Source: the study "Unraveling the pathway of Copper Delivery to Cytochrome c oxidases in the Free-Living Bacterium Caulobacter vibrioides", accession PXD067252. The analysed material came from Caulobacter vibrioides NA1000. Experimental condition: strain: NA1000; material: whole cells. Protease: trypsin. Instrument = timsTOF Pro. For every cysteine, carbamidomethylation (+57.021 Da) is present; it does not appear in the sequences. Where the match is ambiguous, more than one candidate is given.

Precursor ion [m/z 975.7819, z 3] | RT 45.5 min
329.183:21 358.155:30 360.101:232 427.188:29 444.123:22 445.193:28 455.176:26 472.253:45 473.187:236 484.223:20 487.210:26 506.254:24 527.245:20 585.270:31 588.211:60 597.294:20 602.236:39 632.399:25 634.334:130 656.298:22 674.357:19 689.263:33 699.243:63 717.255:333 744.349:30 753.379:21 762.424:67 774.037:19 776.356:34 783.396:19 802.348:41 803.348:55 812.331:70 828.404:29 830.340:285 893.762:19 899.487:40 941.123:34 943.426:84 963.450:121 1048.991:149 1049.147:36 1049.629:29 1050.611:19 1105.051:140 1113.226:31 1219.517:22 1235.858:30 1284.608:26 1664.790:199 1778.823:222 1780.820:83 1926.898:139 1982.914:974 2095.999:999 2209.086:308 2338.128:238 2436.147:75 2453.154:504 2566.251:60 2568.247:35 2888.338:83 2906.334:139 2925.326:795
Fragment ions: [(634.334, "y5+"), (762.424, "y6+ +K"), (899.487, "y7+ +H"), (597.294, "y9++ +YM"), (776.356, "y13++"), (1664.790, "y14+ +L"), (1778.823, "y15+ +N"), (963.450, "y16++ +F"), (1982.914, "y17+ +G"), (2095.999, "y18+ +L"), (2209.086, "y19+ +I"), (1105.051, "y19++"), (2338.128, "y20+ +E"), (2453.154, "y21+ +D"), (2566.251, "y22+ +I"), (360.101, "b3+ +DDE"), (473.187, "b4+ +I"), (588.211, "b5+ +D"), (717.255, "b6+ +E"), (830.340, "b7+ +I"), (943.426, "b8+ +L"), (2436.147, "y21-NH3+"), (455.176, "b4-H2O+"), (699.243, "b6-H2O+"), (812.331, "b7-H2O+"), (445.193, "a4+"), (689.263, "a6+"), (802.348, "a7+"), (2925.326, "p+")]
Shortlist:
1. DDEIDEILGFNLGADDYMHKPFSQR, 99%
Modified residues: none
Elemental formula: C128H189N33O44S
Calculated mass: 2924.3287 Da
Precursor mass error: -1.6 ppm
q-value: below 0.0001
Source protein: Two-component response regulator chvI (chvI, A0A0H3C437)
Protein positions: 82-106
Measured neutral mass: 2924.324 Da
Residues whose order the peaks leave open: D1-E3, G13-D16, Y17-M18, P21-R25